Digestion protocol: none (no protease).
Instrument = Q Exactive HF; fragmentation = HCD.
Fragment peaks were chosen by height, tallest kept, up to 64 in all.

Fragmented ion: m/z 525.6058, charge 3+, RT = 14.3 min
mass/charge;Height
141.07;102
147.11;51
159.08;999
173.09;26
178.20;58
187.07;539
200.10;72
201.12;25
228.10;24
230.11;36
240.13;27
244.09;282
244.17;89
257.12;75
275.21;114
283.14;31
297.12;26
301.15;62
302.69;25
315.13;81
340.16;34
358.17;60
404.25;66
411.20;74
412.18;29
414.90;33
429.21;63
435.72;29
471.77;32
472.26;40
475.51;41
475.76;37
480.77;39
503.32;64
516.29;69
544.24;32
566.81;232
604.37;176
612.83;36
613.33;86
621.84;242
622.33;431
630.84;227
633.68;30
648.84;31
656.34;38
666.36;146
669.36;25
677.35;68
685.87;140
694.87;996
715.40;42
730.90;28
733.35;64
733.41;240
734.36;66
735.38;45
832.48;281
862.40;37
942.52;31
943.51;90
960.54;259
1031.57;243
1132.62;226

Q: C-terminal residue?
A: Lysine, symbol K.

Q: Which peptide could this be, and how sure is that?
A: DAGAQTAQVETVEKK, probability 0.99

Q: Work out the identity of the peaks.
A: [(147.11, "y1"), (159.08, "a2"), (173.09, "int. TA"), (187.07, "b2"), (200.10, "int. AQ"), (201.12, "int. TV"), (230.11, "int. QT"), (244.09, "b3"), (257.12, "int. GAQ"), (275.21, "y2"), (283.14, "int. AQT-H2O"), (297.12, "b4-H2O"), (301.15, "int. AQT"), (302.69, "y5^2"), (315.13, "b4"), (358.17, "int. GAQT"), (404.25, "y3"), (429.21, "int. QTAQ"), (471.77, "y8-H2O^2"), (472.26, "y8-NH3^2"), (480.77, "y8^2"), (503.32, "y4"), (516.29, "y9^2"), (544.24, "b6"), (566.81, "y10^2"), (604.37, "y5"), (621.84, "y11-H2O^2"), (622.33, "y11-NH3^2"), (630.84, "y11^2"), (666.36, "y12^2"), (685.87, "y13-H2O^2"), (694.87, "y13^2"), (715.40, "y6-H2O"), (733.41, "y6"), (832.48, "y7"), (942.52, "y8-H2O"), (943.51, "y8-NH3"), (960.54, "y8"), (1031.57, "y9"), (1132.62, "y10")]

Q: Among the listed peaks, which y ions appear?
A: y1, y2, y3, y4, y5, y6, y7, y8, y9, y10, y11, y12 and y13.

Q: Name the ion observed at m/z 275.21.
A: You are looking at y2 at m/z 275.21, which corresponds to the last 2 residues (KK), charge 1+.